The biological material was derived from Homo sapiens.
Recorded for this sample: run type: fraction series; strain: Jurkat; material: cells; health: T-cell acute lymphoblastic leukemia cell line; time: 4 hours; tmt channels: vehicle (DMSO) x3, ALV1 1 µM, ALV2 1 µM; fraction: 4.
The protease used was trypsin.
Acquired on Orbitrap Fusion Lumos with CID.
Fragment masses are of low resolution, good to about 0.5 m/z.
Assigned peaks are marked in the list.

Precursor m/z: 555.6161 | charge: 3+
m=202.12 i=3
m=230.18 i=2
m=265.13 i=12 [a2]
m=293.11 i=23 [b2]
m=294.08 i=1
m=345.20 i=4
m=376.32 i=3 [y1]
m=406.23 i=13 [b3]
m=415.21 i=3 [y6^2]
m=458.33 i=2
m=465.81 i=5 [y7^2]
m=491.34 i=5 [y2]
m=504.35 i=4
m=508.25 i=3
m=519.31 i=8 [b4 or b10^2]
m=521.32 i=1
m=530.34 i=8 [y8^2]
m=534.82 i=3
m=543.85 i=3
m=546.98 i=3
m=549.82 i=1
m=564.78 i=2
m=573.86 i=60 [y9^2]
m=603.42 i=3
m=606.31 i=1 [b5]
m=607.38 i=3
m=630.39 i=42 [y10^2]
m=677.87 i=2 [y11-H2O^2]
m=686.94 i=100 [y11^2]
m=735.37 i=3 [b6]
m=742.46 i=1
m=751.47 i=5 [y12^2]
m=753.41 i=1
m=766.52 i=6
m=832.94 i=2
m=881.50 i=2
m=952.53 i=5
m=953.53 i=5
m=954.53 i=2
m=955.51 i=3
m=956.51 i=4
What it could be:
  YELISETGGSHDK(tmt) - 0.99
Formula: C69[13C]4H114N17[15N]O26
Monoisotopic mass: 1663.8256 Da
Error: +0.5 ppm
Precursor neutral mass: 1663.826 Da